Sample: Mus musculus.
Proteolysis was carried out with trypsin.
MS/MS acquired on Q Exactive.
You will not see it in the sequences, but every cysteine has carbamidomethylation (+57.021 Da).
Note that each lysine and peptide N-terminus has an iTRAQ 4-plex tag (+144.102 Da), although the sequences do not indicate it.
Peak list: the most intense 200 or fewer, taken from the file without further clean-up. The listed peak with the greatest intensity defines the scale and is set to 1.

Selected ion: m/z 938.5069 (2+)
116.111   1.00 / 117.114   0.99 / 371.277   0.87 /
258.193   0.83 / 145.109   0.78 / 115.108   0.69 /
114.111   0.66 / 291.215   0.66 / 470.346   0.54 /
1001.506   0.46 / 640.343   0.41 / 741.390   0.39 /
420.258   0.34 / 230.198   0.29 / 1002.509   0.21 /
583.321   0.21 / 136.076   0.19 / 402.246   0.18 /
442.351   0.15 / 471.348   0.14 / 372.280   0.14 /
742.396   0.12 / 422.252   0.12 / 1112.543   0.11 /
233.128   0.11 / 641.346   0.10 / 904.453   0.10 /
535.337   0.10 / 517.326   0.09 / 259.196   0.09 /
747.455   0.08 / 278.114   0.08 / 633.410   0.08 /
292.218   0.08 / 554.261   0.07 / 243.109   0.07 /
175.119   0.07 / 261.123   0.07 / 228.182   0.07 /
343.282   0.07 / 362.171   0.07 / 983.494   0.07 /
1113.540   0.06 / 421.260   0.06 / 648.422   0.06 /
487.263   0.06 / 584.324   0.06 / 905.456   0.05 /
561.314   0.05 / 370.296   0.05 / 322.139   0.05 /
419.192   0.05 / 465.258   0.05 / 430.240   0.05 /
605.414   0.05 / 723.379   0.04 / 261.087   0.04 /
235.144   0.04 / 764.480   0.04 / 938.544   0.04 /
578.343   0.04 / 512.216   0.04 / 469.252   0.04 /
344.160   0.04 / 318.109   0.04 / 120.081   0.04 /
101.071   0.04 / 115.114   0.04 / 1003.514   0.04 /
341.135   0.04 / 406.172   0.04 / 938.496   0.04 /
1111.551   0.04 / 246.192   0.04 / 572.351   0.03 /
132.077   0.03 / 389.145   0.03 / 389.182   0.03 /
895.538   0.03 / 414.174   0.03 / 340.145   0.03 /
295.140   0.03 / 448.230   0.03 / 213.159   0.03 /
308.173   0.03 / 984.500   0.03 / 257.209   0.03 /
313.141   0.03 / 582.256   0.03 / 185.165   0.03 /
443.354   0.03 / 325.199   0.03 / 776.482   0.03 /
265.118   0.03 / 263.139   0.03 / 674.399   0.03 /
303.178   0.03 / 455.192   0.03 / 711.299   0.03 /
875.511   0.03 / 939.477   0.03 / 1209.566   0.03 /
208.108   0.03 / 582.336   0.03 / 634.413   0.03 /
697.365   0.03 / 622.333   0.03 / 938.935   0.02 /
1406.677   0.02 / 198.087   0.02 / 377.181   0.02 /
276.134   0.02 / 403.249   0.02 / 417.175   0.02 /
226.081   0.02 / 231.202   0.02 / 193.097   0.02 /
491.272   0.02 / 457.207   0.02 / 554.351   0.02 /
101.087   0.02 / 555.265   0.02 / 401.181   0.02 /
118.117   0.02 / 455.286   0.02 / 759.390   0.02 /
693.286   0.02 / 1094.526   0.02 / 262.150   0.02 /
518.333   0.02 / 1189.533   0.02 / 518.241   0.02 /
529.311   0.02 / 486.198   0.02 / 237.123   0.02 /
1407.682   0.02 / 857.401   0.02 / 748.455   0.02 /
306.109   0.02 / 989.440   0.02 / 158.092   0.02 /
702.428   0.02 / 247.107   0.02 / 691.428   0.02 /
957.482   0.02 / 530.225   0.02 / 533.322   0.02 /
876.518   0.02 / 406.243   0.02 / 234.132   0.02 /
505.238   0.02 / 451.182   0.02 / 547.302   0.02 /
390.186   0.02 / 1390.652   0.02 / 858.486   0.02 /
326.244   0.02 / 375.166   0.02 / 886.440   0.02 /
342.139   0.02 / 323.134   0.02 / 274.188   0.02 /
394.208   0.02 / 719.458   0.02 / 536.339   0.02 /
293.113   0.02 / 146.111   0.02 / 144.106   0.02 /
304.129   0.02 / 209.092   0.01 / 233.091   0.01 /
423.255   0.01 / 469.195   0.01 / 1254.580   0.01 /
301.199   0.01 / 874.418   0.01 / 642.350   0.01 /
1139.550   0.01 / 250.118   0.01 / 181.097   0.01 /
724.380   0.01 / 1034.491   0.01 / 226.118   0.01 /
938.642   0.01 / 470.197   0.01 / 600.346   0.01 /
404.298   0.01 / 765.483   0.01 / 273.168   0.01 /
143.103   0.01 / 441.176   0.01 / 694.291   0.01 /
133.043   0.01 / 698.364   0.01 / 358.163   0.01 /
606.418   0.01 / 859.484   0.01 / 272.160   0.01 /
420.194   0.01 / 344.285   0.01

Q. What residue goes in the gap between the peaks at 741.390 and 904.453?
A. The observed gap, 163.063, agrees with the residue mass of tyrosine (Y), 163.063.

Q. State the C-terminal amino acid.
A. Lysine, i.e. K.

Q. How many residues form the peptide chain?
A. Residue count: 13.

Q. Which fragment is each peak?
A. 291.215 y1, 420.258 y2, 583.321 y3, 640.343 y4, 741.390 y5, 904.453 y6, 1001.506 y7, 1406.677 y10, 258.193 b1, 371.277 b2, 470.346 b3, 633.410 b4, 747.455 b5, 875.511 b6, 274.188 y1-NH3, 402.246 y2-H2O, 622.333 y4-H2O, 723.379 y5-H2O, 886.440 y6-H2O, 983.494 y7-H2O, 1111.551 y8-H2O, 1112.543 y8-NH3, 858.486 b6-NH3, 230.198 a1, 343.282 a2, 442.351 a3, 605.414 a4, 719.458 a5, 185.165 int IV-CO, 213.159 int IV, 226.118 int QP, 233.128 int PY-CO, 235.144 int VY-CO, 237.123 int YT-CO, 243.109 int NQ, 247.107 int YT-H2O, 250.118 int YN-CO, 261.123 int PY, 263.139 int VY, 265.118 int YT, 278.114 int YN, 293.113 int YE, 304.129 int YTG-H2O, 322.139 int YTG, 344.160 int PYT-H2O, 362.171 int PYT, 377.181 int VYN, 389.182 int QPY, 406.172 int YNQ, 419.192 int PYTG, 451.182 int TGYE, 505.238 int VYNQ, 582.256 int PYTGY, 711.299 int PYTGYE, 101.071 Q immonium, 136.076 Y immonium, 145.109 intact tag, 114.111 reporter ion, 115.108 reporter ion, 115.114 reporter ion, 116.111 reporter ion, 117.114 reporter ion, 118.117 reporter ion 13C, 146.111 intact tag 13C, 231.202 a1 13C, 234.132 int PY-CO 13C, 259.196 b1 13C, 292.218 y1 13C, 344.285 a2 13C, 372.280 b2 13C, 390.186 int QPY 13C, 403.249 y2-H2O 13C, 420.194 int PYTG 13C, 421.260 y2 13C, 443.354 a3 13C, 471.348 b3 13C, 584.324 y3 13C, 606.418 a4 13C, 634.413 b4 13C, 641.346 y4 13C, 642.350 y4 13C2, 724.380 y5-H2O 13C, 742.396 y5 13C, 748.455 b5 13C, 859.484 b6-NH3 13C, 876.518 b6 13C, 905.456 y6 13C, 984.500 y7-H2O 13C, 1002.509 y7 13C, 1003.514 y7 13C2, 1113.540 y8-NH3 13C, 1407.682 y10 13C

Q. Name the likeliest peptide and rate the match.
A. IIVYNQPYTGYEK (confidence 0.99)

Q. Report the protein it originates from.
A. Carboxypeptidase Q (Cpq, Q9WVJ3), residues 168 to 180.

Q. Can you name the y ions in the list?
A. y1, y2, y3, y4, y5, y6, y7 and y10.

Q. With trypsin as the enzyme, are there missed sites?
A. It has none.